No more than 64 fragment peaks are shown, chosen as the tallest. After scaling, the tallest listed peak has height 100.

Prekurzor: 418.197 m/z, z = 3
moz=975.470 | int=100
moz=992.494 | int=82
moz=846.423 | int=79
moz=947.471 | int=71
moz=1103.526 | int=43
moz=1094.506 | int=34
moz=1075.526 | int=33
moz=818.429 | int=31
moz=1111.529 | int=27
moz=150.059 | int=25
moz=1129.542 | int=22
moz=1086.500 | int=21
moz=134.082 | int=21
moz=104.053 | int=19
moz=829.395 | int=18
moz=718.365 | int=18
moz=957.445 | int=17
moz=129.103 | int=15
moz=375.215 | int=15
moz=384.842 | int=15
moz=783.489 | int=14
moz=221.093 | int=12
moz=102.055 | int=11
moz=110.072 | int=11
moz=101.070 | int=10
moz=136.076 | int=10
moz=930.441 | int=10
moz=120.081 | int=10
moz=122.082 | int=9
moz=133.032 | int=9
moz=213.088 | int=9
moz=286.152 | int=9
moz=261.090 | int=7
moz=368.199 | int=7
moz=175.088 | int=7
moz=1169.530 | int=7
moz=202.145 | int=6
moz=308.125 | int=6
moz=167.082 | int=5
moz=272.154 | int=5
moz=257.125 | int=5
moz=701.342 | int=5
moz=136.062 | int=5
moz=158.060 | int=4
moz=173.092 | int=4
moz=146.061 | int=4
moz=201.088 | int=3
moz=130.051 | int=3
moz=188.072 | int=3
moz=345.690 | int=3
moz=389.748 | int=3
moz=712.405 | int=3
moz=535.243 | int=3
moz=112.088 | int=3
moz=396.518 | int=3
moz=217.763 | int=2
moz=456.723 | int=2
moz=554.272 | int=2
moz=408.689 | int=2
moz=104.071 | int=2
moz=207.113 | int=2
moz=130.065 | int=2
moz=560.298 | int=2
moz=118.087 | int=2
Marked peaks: Q immonium 101.070 | E immonium 102.055 | M immonium 104.053 | R-NH3 immonium 112.088 | F immonium 120.081 | y1 150.059 | y2-NH3 261.090 | b2 286.152 | b4-NH3 554.272 | b5-NH3 701.342 | b5 718.365 | a6 818.429 | b6-NH3 829.395 | b6 846.423 | a7 947.471 | b7 975.470 | a8 1075.526 | b8-NH3 1086.500 | b8 1103.526
Match: REREFQEQM
Match confidence: almost certain, 99%
Mods: none; Molecular formula: C51H81N17O18S; Calculated monoisotopic mass: 1251.5666 Da; Bond coverage: 5 of 8; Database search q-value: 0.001; Source protein: Golgin subfamily A member 4 (GOLGA4, Q13439); Residues: 503-511; Taxon: Homo sapiens; Residues the ladder does not order: R1-E2, R3-F5

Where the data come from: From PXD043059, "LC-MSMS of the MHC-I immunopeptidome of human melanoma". Species of origin: Homo sapiens. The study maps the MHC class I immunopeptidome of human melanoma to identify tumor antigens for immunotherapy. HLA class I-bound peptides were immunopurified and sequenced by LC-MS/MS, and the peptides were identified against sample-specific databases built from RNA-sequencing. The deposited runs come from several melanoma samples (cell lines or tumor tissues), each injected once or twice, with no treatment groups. The sample: extract: MHC class I immunoprecipitated peptides. The peptides went into the measurement without being digested by a protease. Acquired on orbitrap.